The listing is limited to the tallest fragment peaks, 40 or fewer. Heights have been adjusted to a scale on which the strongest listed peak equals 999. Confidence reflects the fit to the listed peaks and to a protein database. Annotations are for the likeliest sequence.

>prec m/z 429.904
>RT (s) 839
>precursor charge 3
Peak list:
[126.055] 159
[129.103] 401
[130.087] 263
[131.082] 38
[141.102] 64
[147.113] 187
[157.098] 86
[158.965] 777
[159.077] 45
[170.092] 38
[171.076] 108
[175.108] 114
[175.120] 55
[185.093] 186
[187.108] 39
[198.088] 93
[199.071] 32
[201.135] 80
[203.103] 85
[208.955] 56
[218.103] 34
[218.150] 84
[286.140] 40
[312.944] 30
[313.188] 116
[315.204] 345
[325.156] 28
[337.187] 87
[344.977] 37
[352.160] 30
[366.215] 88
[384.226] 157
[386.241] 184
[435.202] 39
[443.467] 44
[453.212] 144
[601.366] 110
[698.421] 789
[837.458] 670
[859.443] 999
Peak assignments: y1 +K 147.113; y2 +A 218.150; y3 +P 315.204; y4 +A 386.241; y6 +SK 601.366; y7 +P 698.421; y1-H2O 129.103; y1-NH3 130.087; b2-H2O 198.088; b2-NH3 199.071; int. TPS 286.140; int. PSK 313.188; int. PSKA 384.226
Proposed sequence: QSATTTPSKAPAK
Confidence in the match: 99%
Modifications: none | Monoisotopic mass: 1286.6830 Da | Share of listed intensity explained: 40% | Bond coverage: 6 of 12 | Stretches of unproven order: Q1-T6, S8-K9

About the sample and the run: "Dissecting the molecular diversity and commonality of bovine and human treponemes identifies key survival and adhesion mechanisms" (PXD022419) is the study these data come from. Sample details: organism: Treponema sp. T19; material: cell pellet. Digestion: trypsin. MS used: Q Exactive.